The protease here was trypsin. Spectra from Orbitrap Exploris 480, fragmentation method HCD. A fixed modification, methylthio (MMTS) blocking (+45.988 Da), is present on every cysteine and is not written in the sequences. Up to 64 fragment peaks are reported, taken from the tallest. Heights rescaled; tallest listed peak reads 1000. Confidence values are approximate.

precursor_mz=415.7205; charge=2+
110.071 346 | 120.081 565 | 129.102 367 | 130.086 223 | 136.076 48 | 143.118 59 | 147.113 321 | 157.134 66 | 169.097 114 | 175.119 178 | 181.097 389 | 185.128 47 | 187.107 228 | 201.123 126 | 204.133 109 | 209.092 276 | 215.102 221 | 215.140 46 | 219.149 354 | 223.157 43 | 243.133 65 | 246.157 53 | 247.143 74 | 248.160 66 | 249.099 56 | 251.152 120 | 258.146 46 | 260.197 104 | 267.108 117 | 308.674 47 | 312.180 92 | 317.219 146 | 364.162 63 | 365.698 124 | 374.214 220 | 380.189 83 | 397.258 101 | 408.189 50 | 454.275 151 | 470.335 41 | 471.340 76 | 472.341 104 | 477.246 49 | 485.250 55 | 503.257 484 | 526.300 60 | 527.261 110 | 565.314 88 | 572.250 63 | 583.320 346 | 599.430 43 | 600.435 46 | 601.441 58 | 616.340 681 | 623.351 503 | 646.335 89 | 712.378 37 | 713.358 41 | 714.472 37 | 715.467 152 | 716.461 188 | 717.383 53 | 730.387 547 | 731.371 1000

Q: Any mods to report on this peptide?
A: No.

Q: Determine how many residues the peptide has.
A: Residue count: 7.

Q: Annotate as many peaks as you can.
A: y1 175.119, a2 187.107, b2 215.102, y2 246.157, y5++ 308.674, y3 374.214, y4-H2O 485.250, y4 503.257, y5 616.340, y6-H2O 713.358, y6 731.371

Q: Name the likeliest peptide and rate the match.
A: VDIEQAR
Probability correct: 99%
Looks chimeric with: VFEHIGK, charge 2, m/z 415.23; its peaks: y1 147.113, y2 204.133, b2 247.143, y3 317.219, y4 454.275, y5 583.320, y6 730.387